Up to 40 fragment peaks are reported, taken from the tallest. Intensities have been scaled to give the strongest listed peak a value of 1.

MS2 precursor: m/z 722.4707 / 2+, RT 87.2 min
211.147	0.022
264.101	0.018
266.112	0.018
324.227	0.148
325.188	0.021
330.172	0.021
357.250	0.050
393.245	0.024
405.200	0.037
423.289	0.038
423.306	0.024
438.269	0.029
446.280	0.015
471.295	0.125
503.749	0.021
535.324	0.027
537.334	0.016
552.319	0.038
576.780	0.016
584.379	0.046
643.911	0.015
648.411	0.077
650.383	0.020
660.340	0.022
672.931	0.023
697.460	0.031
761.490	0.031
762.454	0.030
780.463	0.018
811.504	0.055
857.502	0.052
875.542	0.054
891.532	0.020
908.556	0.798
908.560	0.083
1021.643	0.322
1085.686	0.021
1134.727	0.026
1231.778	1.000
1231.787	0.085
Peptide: VIPILPNLINPIK (confidence 50%); or VIPLLPNLINPIK (confidence 50%)
Mass alone cannot separate the I and L versions.
Neutral mass: 1442.927 Da
Assigned peaks for the first candidate:
1231.778	y11
908.556	y8
1021.643	y9
324.227	internal IPI
471.295	y4
648.411	internal PILPNL
811.504	y7
357.250	y3
584.379	y5
552.319	internal PNLIN
697.460	y6
438.269	internal ILPN
535.324	internal PILPN
1134.727	y10
672.931	y12++
325.188	internal LPN
891.532	y8-NH3

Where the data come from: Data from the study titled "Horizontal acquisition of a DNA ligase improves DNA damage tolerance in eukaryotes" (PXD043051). The sample material stems from Adineta vaga. Bdelloid rotifer Adineta vaga was exposed to X-ray radiation and its soluble proteome was compared with non-irradiated animals at several times after irradiation. The aim was to find proteins induced by ionizing radiation, such as a horizontally acquired DNA ligase. Soluble protein extraction by Dounce lysis, dialysis, FASP tryptic digestion, nanoUHPLC (C18 25 cm) on timsTOF Pro (Bruker) nanoLC-MS/MS. The sample: material: whole animal soluble protein extract. Enzyme used for proteolysis: trypsin. Tandem mass spectra were obtained on timsTOF Pro.